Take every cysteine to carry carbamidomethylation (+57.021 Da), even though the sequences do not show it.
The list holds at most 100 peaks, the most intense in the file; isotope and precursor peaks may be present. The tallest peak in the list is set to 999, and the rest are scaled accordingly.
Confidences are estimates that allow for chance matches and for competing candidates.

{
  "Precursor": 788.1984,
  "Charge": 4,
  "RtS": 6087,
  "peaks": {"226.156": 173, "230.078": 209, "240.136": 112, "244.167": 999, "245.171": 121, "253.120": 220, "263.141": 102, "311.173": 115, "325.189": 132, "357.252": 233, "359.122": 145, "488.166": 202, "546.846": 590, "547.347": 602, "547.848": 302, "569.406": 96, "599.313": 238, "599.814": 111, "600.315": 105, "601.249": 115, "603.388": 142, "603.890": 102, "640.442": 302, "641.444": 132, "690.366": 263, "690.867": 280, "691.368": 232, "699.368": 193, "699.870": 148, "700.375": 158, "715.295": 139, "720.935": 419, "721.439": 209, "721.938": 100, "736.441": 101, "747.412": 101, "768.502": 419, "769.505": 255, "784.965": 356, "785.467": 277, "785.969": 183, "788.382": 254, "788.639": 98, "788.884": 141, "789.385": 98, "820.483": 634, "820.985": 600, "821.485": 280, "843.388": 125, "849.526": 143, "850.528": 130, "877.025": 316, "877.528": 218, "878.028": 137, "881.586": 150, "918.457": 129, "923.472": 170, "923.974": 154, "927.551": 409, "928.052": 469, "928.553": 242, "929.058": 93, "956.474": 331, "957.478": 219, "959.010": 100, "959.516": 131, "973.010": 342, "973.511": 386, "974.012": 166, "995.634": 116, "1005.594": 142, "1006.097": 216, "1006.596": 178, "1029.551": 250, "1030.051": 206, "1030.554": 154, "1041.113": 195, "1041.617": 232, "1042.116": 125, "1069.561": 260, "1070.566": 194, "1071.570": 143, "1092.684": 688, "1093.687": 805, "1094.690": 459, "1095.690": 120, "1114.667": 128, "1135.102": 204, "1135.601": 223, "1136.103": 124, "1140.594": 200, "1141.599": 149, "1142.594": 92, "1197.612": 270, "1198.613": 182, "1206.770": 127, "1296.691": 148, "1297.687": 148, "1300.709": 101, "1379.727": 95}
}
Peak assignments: no ion series assigned
Top candidate: unknown
Neutral mass: 3148.764 Da

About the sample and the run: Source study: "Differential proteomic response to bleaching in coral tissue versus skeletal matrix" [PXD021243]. Recorded for this sample: organism: Montipora capitata; material: skeletal matrix; treatment: non-bleached. Proteins were cut into peptides with trypsin. The mass spectrometer used was Q Exactive, with HCD as the fragmentation method.